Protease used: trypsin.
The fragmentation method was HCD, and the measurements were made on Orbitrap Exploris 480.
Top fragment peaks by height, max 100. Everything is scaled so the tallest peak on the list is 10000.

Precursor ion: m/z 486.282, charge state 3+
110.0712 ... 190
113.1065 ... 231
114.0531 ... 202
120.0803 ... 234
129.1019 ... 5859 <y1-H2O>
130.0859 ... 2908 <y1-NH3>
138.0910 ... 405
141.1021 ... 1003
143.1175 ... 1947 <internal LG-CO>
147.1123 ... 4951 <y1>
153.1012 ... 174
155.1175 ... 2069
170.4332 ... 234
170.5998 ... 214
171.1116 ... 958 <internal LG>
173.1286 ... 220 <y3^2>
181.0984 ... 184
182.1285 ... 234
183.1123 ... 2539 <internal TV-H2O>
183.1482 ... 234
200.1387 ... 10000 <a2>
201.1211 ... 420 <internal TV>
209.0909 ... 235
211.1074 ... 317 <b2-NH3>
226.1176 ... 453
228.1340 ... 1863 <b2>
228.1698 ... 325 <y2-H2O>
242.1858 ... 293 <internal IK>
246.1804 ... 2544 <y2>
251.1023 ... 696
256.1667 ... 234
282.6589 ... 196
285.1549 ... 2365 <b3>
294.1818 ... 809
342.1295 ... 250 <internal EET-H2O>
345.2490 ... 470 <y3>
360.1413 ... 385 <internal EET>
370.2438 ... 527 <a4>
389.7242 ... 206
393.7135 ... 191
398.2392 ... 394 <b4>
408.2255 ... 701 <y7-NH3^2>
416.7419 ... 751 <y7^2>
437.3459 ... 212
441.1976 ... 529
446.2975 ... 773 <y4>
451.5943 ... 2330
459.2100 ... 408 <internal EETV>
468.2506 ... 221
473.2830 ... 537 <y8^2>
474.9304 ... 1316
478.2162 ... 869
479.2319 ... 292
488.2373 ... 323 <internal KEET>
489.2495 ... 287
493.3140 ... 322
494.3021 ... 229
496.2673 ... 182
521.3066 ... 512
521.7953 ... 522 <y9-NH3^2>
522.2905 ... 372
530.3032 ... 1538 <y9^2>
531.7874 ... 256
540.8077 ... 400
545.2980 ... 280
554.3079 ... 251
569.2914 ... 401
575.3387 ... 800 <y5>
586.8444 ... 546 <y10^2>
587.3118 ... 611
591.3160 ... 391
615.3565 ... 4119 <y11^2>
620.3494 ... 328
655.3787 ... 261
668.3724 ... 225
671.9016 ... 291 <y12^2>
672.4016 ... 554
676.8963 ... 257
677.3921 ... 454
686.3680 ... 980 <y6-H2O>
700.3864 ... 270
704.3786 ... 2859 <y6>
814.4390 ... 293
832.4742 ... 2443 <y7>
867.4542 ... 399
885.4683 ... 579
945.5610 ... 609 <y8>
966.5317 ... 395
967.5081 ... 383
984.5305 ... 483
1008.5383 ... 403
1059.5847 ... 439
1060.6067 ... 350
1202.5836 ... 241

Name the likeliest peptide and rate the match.
NLGLNIKEETVVK
Conf.: 0.99

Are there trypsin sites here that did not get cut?
The number of missed sites is 1: after K7.

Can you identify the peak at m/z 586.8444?
That peak, m/z 586.8444, is y10^2: the last 10 residues (LNIKEETVVK), charge 2+.

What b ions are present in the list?
b2, b3 and b4.

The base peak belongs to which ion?
The peak at m/z 200.1387 belongs to a2, i.e. the first 2 residues (NL), charge 1+, minus CO.